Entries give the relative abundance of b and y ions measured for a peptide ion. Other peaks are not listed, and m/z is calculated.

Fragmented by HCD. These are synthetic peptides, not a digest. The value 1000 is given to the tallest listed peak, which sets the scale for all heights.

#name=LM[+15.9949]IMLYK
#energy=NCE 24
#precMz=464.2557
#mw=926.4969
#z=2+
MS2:
1. 147.11;220 <y1>
2. 261.13;340 <b2>
3. 310.18;120 <y2>
4. 374.21;60 <b3>
5. 407.71;60 <y6^2>
6. 423.26;60 <y3>
7. 505.25;50 <b4>
8. 554.30;240 <y4>
9. 618.34;40 <b5>
10. 667.38;1000 <y5>
11. 781.40;60 <b6>
12. 814.42;360 <y6>

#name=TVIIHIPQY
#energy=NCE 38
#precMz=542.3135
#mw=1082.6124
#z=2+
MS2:
1. 182.08;440 <y1>
2. 201.12;1000 <b2>
3. 310.14;120 <y2>
4. 314.21;280 <b3>
5. 407.19;950 <y3>
6. 427.29;100 <b4>
7. 520.28;130 <y4>
8. 564.35;470 <b5>
9. 657.34;60 <y5>
10. 677.43;300 <b6>
11. 770.42;20 <y6>
12. 774.49;20 <b7>
13. 883.50;70 <y7>
14. 902.55;30 <b8>

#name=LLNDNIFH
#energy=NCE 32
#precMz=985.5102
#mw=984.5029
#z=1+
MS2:
1. 156.08;830 <y1>
2. 227.18;200 <b2>
3. 303.15;1000 <y2>
4. 456.25;160 <b4>
5. 530.27;130 <y4>
6. 570.29;620 <b5>
7. 683.37;290 <b6>

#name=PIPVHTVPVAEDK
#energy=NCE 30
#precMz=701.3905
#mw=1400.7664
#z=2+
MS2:
1. 147.11;50 <y1>
2. 211.14;120 <b2>
3. 262.14;100 <y2>
4. 308.20;30 <b3>
5. 391.18;20 <y3>
6. 407.27;20 <b4>
7. 462.22;40 <y4>
8. 498.26;460 <y9^2>
9. 544.32;30 <b5>
10. 547.80;50 <y10^2>
11. 596.32;1000 <y11^2>
12. 652.86;50 <y12^2>
13. 658.34;290 <y6>
14. 744.44;30 <b7>
15. 757.41;80 <y7>
16. 858.46;190 <y8>
17. 995.52;160 <y9>
18. 1094.58;30 <y10>
19. 1140.64;20 <b11>
20. 1191.64;210 <y11>
21. 1255.67;10 <b12>

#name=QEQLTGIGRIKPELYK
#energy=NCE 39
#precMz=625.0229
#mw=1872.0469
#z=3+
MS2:
1. 147.11;1000 <y1>
2. 258.11;410 <b2>
3. 310.18;740 <y2>
4. 325.18;60 <y5^2>
5. 386.17;80 <b3>
6. 423.26;240 <y3>
7. 548.81;50 <b10^2>
8. 552.33;110 <y9^2>
9. 608.87;60 <y10^2>
10. 637.39;320 <y11^2>
11. 649.36;330 <y5>
12. 687.91;420 <y12^2>
13. 744.45;260 <y13^2>
14. 777.45;80 <y6>
15. 808.48;80 <y14^2>
16. 1096.61;60 <b10>
17. 1103.66;50 <y9>
18. 1374.81;70 <y12>

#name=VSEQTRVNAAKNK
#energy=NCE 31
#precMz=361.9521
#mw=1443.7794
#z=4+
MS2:
1. 147.11;180 <y1>
2. 187.11;50 <b2>
3. 230.65;40 <y4^2>
4. 261.16;410 <y2>
5. 389.25;110 <y3>
6. 450.77;100 <y8^2>
7. 460.29;120 <y4>
8. 501.30;580 <y9^2>
9. 531.32;100 <y5>
10. 565.33;1000 <y10^2>
11. 629.85;140 <y11^2>
12. 645.37;50 <y6>

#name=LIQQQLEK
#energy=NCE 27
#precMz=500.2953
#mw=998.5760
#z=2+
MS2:
1. 147.11;80 <y1>
2. 227.18;260 <b2>
3. 276.16;60 <y2>
4. 355.23;50 <b3>
5. 387.21;150 <y6^2>
6. 389.24;50 <y3>
7. 443.75;100 <y7^2>
8. 483.29;10 <b4>
9. 517.30;60 <y4>
10. 611.35;20 <b5>
11. 645.36;200 <y5>
12. 724.44;10 <b6>
13. 773.42;1000 <y6>
14. 853.48;10 <b7>
15. 886.50;130 <y7>

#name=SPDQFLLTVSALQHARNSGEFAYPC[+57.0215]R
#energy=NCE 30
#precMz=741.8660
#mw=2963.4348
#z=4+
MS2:
1. 175.12;97 <y1>
2. 185.09;237 <b2>
3. 216.60;54 <y3^2>
4. 298.14;118 <y4^2>
5. 300.12;226 <b3>
6. 407.19;11 <y6^2>
7. 428.18;226 <b4>
8. 432.20;419 <y3>
9. 522.24;65 <y13^3>
10. 564.93;11 <y14^3>
11. 575.25;204 <b5>
12. 595.27;269 <y4>
13. 626.30;54 <y16^3>
14. 655.31;183 <y17^3>
15. 666.30;247 <y5>
16. 678.81;75 <y11^2>
17. 688.33;312 <b6>
18. 714.33;344 <y12^2>
19. 718.03;75 <b20^3>
20. 722.02;204 <y19^3>
21. 759.71;258 <y20^3>
22. 767.05;65 <b21^3>
23. 769.40;21 <b14^2>
24. 782.86;527 <y13^2>
25. 790.73;43 <b22^3>
26. 797.41;194 <y21^3>
27. 801.41;140 <b7>
28. 813.37;172 <y6>
29. 846.43;172 <y22^3>
30. 846.89;484 <y14^2>
31. 889.11;54 <y23^3>
32. 902.46;86 <b8>
33. 903.43;409 <y15^2>
34. 927.46;75 <y24^3>
35. 938.95;312 <y16^2>
36. 942.41;54 <y7>
37. 982.46;1000 <y17^2>
38. 999.44;43 <y8>
39. 1032.00;344 <y18^2>
40. 1076.54;54 <b20^2>
41. 1082.52;430 <y19^2>
42. 1086.47;21 <y9>
43. 1139.06;204 <y20^2>
44. 1185.60;21 <b22^2>
45. 1195.61;97 <y21^2>
46. 1200.51;32 <y10>
47. 1269.14;32 <y22^2>

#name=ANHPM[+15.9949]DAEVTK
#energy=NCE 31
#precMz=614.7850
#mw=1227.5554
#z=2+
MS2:
1. 147.11;290 <y1>
2. 186.09;30 <b2>
3. 248.16;500 <y2>
4. 323.15;920 <b3>
5. 347.23;160 <y3>
6. 377.15;40 <b7^2>
7. 420.20;30 <b4>
8. 441.67;70 <b8^2>
9. 453.72;190 <y8^2>
10. 476.27;40 <y4>
11. 522.24;580 <y9^2>
12. 547.31;160 <y5>
13. 579.27;90 <y10^2>
14. 662.34;60 <y6>
15. 682.26;70 <b6>
16. 753.30;70 <b7>
17. 809.37;40 <y7>
18. 882.34;350 <b8>
19. 906.42;1000 <y8>
20. 981.41;300 <b9>
21. 1043.48;50 <y9>
22. 1082.46;70 <b10>

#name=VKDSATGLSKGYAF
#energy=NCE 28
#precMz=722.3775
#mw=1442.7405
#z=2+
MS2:
1. 166.09;214 <y1>
2. 228.17;500 <b2>
3. 237.12;357 <y2>
4. 343.20;357 <b3>
5. 501.27;214 <b5>
6. 585.30;214 <y5>
7. 602.31;214 <b6>
8. 604.32;428 <b12^2>
9. 639.84;1000 <b13^2>
10. 672.34;357 <y6>
11. 672.84;571 <y13^2>
12. 772.42;214 <b8>
13. 785.42;71 <y7>
14. 842.44;286 <y8>
15. 943.49;357 <y9>
16. 987.55;71 <b10>
17. 1014.53;143 <y10>
18. 1101.56;214 <y11>
19. 1207.63;143 <b12>
20. 1216.58;571 <y12>